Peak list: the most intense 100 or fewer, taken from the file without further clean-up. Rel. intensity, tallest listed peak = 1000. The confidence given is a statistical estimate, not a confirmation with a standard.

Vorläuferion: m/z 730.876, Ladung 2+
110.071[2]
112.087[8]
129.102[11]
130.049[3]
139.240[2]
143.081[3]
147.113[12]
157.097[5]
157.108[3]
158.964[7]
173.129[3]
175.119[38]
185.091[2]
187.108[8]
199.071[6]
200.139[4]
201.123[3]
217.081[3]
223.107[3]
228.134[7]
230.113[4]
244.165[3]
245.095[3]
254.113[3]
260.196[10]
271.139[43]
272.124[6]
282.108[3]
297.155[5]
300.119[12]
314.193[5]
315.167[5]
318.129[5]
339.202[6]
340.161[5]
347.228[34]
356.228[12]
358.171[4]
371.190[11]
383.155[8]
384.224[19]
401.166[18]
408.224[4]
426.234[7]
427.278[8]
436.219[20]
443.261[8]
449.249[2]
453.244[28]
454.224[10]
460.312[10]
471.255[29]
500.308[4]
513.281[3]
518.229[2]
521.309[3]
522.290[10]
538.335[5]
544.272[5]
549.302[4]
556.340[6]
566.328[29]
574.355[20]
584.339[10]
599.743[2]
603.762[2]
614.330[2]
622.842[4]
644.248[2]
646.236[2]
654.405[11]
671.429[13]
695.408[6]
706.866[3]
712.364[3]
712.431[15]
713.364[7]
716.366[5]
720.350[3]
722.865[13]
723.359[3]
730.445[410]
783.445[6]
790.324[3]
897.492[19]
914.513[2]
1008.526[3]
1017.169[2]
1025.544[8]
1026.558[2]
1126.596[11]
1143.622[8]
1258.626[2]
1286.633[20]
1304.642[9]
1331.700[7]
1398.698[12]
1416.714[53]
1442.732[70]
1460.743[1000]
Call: [Acetyl]-SSTTQNENILRR (low, 60%)
Measured neutral mass: 1459.737 Da
Fragment matches:
* 112.09 = imm(R-NH3)
* 130.05 = b1
* 157.11 = y1-H2O
* 175.12 = y1
* 199.07 = b2-H2O
* 217.08 = b2
* 300.12 = b3-H2O
* 314.19 = y2-NH3
* 318.13 = b3
* 401.17 = b4-H2O
* 427.28 = y3-NH3
* 449.25 = y7-NH3^2
* 513.28 = y8-NH3^2
* 614.33 = y10-NH3^2
* 622.84 = y10^2
* 644.25 = b6-NH3
* 654.41 = y5-NH3
* 671.43 = y5
* 783.45 = y6-NH3
* 790.32 = b7
* 897.49 = y7-NH3
* 914.51 = y7
* 1025.54 = y8-NH3
* 1126.60 = y9-NH3
* 1143.62 = y9
* 1286.63 = b11
* 1331.70 = y11
* 1460.74 = precursor

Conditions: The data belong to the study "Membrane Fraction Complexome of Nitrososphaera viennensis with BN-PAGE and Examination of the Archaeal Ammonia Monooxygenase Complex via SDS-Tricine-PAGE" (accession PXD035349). In terms of species, the sample is from Nitrososphaera viennensis EN76. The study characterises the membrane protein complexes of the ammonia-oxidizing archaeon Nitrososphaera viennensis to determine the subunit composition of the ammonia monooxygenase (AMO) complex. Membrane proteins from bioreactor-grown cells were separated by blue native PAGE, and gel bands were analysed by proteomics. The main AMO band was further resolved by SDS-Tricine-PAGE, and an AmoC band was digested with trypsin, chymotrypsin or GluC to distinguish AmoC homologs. Sample conditions: strain: EN76; material: membrane fraction; medium: freshwater medium with ammonium chloride and pyruvate; setting: continuous bioreactor culture; extract: n-dodecyl-beta-D-maltoside solubilised membrane proteins, gel bands. Enzyme used for proteolysis: trypsin. Acquisition instrument: Q Exactive HF. Fragment peaks have been charge-reduced to 1+ wherever their charge could be determined.